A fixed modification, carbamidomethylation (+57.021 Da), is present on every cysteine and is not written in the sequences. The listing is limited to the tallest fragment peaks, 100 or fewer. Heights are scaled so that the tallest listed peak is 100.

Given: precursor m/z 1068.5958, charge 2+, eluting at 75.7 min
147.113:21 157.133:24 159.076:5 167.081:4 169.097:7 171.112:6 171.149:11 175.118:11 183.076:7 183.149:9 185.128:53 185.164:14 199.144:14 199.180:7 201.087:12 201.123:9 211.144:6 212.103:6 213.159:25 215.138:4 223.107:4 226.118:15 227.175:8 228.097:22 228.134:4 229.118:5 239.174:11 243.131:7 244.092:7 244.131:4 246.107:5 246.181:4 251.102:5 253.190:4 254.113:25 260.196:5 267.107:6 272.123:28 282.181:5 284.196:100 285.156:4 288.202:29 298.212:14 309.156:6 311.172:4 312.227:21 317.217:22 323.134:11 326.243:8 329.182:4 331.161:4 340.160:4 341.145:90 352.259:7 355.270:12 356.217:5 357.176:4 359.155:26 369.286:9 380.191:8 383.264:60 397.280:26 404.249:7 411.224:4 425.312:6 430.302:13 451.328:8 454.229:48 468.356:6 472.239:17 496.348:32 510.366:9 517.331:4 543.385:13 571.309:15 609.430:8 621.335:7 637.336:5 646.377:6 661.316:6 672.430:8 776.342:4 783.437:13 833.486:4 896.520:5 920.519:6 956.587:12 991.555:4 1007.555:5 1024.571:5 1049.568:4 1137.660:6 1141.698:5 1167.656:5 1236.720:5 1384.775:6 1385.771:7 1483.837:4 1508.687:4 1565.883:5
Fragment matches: y1 +K (147.11) | y2 +V (246.18) | y3 +A (317.22) | y4 +S (404.25) | y5 +I (517.33) | y6 +E (646.38) | y7 +H (783.44) | y8 +L (896.52) | y9 +Q (1024.57) | y10 +L (1137.66) | y11 +V (1236.72) | y14 +ESL (1565.88) | b2 +(ac)-AS (201.09) | b3 +A (272.12) | b4 +S (359.16) | b5 +L (472.24) | b6 +V (571.31) | y9-NH3 (1007.56) | b2-H2O (183.08) | b3-H2O (254.11) | b4-H2O (341.15) | b5-H2O (454.23) | a3 (244.13) | a4 (331.16) | int. SAS-H2O (228.10) | int. SAS (246.11) | int. LVL (326.24) | int. LHE (380.19)
Best match: (ac)-ASASLVESLVLQLHEISAVK
Probability correct: 99%
Modifications: acetylation on the N-terminus
Formula: C95H162N24O31
Monoisotopic mass: 2135.1838 Da
Intensity explained: 35%
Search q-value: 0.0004
Measured neutral mass: 2135.177 Da

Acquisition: The digesting enzyme was trypsin. Fragmented by HCD.